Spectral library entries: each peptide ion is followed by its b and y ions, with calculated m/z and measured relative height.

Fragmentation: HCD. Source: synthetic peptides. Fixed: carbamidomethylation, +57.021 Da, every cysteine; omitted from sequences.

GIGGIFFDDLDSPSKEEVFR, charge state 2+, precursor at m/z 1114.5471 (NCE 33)
1830.854, 24 y15
1683.786, 34 y14
1536.718, 44 y13
1421.691, 34 y12
1306.664, 33 y11
1193.580, 46 y10
1150.542, 3 b11
1078.553, 100 y9
1029.494, 13 y18²⁺
1000.984, 4 y17²⁺
991.521, 53 y8
972.473, 3 y16²⁺
915.931, 18 y15²⁺
894.468, 8 y7
842.397, 13 y14²⁺
807.436, 5 y6
768.862, 6 y13²⁺
711.349, 8 y12²⁺
679.341, 11 y5
653.836, 4 y11²⁺
550.298, 16 y4
545.308, 4 b6
421.256, 13 y3
398.240, 9 b5
322.187, 8 y2
285.156, 40 b4
228.134, 21 b3
175.119, 23 y1
171.113, 7 b2

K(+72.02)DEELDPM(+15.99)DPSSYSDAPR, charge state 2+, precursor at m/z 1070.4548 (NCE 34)
1453.590, 6 y13
1338.563, 36 y12
1094.475, 11 y10
979.448, 100 y9
802.346, 6 b6
795.363, 6 y7
708.331, 7 y6
669.785, 10 y12²⁺
574.235, 21 b4
545.268, 8 y5
445.193, 42 b3
343.209, 36 y3
316.150, 35 b2
272.172, 17 y2
175.119, 16 y1

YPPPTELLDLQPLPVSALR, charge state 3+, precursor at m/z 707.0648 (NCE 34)
1267.657, 9 b11
1208.700, 1 y11
1139.598, 9 b10
1093.673, 1 y10
1026.514, 49 b9
980.589, 3 y9
930.035, 1 y17²⁺
911.487, 8 b8
852.530, 100 y8
798.403, 14 b7
755.477, 6 y7
685.319, 7 b6
642.393, 78 y6
556.277, 1 b5
545.341, 4 y5
455.229, 1 b4
446.272, 10 y4
426.769, 2 y8²⁺
378.242, 1 y7²⁺
359.240, 1 y3
358.176, 2 b3
321.700, 13 y6²⁺
288.203, 1 y2
261.123, 5 b2
175.119, 7 y1

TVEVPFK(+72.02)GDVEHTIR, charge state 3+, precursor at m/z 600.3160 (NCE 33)
1370.706, 5 y11
1273.654, 6 y10
1273.631, 6 b11
1126.585, 13 y9
926.469, 33 y8
869.448, 6 y7
754.421, 9 y6
735.391, 33 y12²⁺
685.857, 19 y11²⁺
655.352, 4 y5
637.330, 5 y10²⁺
563.796, 7 y9²⁺
526.310, 11 y4
389.251, 40 y3
330.166, 28 b3
328.180, 4 y5²⁺
288.203, 17 y2
201.123, 100 b2
175.119, 41 y1

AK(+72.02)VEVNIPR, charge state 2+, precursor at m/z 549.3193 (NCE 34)
1026.594, 1 y8
826.478, 100 y7
826.467, 100 b7
727.410, 53 y6
598.367, 20 y5
513.801, 1 y8²⁺
500.271, 2 b4
499.299, 11 y4
385.256, 3 y3
371.229, 7 b3
272.172, 9 y2
272.160, 37 b2
175.119, 15 y1

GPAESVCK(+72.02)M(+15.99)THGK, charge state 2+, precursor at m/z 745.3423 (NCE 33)
789.392, 19 y6
589.276, 18 y5
541.262, 8 b6
442.241, 24 y4
442.193, 9 b5
355.161, 41 b4
341.193, 37 y3
226.119, 63 b3
204.134, 36 y2
155.081, 100 b2
147.113, 6 y1

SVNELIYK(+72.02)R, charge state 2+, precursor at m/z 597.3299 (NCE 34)
1019.541, 3 b8
1007.552, 86 y7
893.509, 31 y6
764.466, 85 y5
651.382, 100 y4
543.277, 3 b5
538.298, 80 y3
510.274, 7 b8²⁺
430.193, 14 b4
375.235, 15 y2
301.151, 19 b3
187.108, 30 b2
175.119, 42 y1

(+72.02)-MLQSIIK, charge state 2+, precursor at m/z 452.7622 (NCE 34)
701.456, 100 y6
588.372, 78 y5
532.244, 4 b4
460.313, 87 y4
445.212, 3 b3
373.281, 17 y3
351.231, 8 y6²⁺
317.153, 16 b2
260.197, 70 y2
204.069, 40 b1
147.113, 70 y1